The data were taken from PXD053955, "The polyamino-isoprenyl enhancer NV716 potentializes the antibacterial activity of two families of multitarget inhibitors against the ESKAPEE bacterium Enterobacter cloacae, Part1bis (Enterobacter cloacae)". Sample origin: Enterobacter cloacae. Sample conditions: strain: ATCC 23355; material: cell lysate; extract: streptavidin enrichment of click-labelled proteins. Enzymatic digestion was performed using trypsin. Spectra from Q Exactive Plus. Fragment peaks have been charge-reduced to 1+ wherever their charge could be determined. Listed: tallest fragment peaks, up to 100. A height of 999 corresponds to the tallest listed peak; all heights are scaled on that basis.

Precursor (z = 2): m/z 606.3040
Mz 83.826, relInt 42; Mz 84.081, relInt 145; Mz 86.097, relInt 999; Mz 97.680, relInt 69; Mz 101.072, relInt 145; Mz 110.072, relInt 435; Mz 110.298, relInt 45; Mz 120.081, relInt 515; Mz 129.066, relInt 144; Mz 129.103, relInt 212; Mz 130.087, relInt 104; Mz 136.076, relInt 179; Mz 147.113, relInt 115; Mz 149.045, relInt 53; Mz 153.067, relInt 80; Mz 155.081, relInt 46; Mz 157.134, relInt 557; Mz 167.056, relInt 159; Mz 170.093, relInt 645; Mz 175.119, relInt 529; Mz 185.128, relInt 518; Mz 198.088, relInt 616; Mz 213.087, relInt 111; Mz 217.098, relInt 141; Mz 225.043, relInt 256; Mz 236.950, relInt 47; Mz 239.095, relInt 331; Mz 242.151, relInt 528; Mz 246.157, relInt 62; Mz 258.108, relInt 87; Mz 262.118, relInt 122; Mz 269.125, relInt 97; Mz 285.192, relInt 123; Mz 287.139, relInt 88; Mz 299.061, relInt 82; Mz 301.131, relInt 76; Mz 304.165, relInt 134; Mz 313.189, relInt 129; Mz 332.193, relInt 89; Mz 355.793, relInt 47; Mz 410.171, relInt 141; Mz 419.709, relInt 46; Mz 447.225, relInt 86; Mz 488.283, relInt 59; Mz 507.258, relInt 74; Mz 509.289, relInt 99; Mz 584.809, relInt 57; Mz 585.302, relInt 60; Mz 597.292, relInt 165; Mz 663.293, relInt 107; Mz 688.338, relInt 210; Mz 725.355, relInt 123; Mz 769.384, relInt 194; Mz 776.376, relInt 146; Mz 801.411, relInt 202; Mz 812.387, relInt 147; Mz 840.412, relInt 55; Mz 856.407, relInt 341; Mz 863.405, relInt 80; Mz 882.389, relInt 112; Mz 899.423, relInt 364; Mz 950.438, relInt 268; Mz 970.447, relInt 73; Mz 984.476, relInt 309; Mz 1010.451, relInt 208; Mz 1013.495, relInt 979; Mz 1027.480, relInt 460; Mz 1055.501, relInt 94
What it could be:
- LAGASSTDK(+43.01)YR 90%
Modified residues: carbamylation on K9
Chemical formula: C50H82N16O19
Precursor error: -0.6 ppm
Bonds covered: 7 of 10
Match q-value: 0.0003
Observed mass: 1210.593 Da
Fragment ions:
86.097 → immonium L/I
136.076 → immonium Y
157.134 → a2
175.119 → y1
185.128 → b2
242.151 → b3
285.192 → a4
313.189 → b4
509.289 → y3
597.292 → precursor-H2O++
725.355 → y5
812.387 → y6
856.407 → b9-H2O
882.389 → y7-NH3
899.423 → y7
970.447 → y8
1010.451 → y9-NH3
1027.480 → y9